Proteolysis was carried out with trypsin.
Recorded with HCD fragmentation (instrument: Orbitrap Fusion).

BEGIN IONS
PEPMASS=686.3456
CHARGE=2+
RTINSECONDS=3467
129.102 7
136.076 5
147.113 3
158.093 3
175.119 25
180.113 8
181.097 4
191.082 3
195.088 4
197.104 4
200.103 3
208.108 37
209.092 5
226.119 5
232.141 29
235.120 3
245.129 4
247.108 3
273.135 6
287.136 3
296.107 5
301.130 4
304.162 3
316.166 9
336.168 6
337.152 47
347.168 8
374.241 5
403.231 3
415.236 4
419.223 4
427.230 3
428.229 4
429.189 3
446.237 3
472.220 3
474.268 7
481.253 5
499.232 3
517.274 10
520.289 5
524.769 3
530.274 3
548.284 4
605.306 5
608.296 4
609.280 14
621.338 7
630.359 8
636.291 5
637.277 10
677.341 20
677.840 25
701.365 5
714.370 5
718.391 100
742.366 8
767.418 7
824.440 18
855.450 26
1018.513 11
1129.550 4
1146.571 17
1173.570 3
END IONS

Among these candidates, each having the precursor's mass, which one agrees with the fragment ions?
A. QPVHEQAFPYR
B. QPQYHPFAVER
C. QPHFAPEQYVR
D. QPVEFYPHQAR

QPQYHPFAVER, candidate B. The b and y ion matches total 3 for A, 11 for B, 3 for C and 3 for D.

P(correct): 99%
Annotation:
y1 175.119
y2 304.162
y3 403.231
y4 474.268
y5 621.338
y6 718.391
y7 855.450
y7++ 428.229
y8 1018.513
y9 1146.571
b2 226.119
y1-NH3 158.093
y2-NH3 287.136
y6-NH3 701.365
y7-H2O++ 419.223
y9-NH3 1129.550
b2-H2O 208.108
b2-NH3 209.092
b3-H2O 336.168
b3-NH3 337.152
b4-H2O 499.232
b5-H2O 636.291
b5-NH3 637.277
precursor-H2O++ 677.341
internal HP 235.120
internal PF 245.129
internal YH-CO 273.135
internal YH 301.130
internal PFA 316.166
internal PFAV 415.236
internal QYH 429.189
immonium Y 136.076
precursor-H2O++ 13C 677.840